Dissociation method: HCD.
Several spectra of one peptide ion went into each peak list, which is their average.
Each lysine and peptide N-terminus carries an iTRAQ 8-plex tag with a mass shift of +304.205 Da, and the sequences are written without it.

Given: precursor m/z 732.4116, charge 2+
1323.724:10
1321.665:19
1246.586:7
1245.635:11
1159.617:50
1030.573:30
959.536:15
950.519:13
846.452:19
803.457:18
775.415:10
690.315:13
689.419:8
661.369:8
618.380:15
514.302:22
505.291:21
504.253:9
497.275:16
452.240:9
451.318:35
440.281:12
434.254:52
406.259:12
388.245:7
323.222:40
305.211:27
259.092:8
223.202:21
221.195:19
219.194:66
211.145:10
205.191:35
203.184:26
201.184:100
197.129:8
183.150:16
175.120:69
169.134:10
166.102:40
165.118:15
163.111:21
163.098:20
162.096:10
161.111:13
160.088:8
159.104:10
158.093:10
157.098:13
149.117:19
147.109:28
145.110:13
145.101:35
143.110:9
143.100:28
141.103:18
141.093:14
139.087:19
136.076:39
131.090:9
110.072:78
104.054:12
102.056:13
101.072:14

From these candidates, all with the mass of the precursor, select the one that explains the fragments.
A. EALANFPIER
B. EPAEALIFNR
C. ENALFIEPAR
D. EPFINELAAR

The answer is A. Count the b and y ions that match: 13 for A, 3 for B, 3 for C and 3 for D.

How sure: very high
Marked peaks: immonium E (102.056) | y1-NH3 (158.093) | y1 (175.120) | intact tag (305.211) | a1 (406.259) | b1 (434.254) | y4-NH3 (497.275) | b2 (505.291) | y4 (514.302) | b3 (618.380) | y5 (661.369) | b4 (689.419) | y6 (775.415) | b5 (803.457) | y7 (846.452) | b6 (950.519) | y8 (959.536) | y9 (1030.573)